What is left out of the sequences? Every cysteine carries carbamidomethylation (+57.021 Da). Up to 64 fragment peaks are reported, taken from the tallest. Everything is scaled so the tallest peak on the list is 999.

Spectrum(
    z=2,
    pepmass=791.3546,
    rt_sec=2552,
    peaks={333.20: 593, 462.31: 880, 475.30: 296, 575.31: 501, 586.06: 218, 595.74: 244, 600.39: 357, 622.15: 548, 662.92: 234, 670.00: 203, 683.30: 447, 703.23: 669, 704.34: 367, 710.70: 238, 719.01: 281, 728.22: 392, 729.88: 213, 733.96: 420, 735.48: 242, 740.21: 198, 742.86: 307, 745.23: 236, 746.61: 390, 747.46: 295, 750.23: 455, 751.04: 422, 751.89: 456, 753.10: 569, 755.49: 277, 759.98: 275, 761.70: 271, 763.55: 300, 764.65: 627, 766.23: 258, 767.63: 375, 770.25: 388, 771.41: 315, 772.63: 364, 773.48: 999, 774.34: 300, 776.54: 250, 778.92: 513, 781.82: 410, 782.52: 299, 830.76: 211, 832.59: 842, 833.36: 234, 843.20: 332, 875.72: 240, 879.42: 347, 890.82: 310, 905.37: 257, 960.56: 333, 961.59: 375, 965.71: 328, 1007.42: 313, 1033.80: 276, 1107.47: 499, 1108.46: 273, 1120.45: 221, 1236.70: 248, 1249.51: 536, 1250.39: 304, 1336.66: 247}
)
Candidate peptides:
  SEEEFQEQLESAR (very high, 99%)
Modifications: none | Monoisotopic mass: 1580.6954 Da | Mass error: -0.5 ppm | Explained intensity: 39% | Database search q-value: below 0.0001 | From protein: Methylcrotonoyl-CoA carboxylase subunit alpha, mitochondrial (MCCC1, A0A8C0TIF6) | Neutral mass: 1580.695 Da
Peak identities: y(3) at 333.20, y(4) at 462.31, b(4) at 475.30, y(5) at 575.31, b(5) at 622.15, y(11)++ at 683.30, y(6) at 703.23, y(6) M+1 at 704.34, b(6) at 750.23, precursor-H2O++ at 782.52, y(7) at 832.59, b(7) at 879.42, y(8) at 960.56, b(8) at 1007.42, y(9) at 1107.47, y(9) M+1 at 1108.46, b(9) at 1120.45, y(10) at 1236.70, b(10) at 1249.51, b(10) M+1 at 1250.39, b(11) at 1336.66

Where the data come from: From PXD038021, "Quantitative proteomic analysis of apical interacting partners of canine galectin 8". The sample originates from Canis lupus familiaris. The protease here was trypsin. Setup: LTQ Orbitrap Elite, CID. Low-resolution MS/MS; allow 0.5 m/z on fragment masses.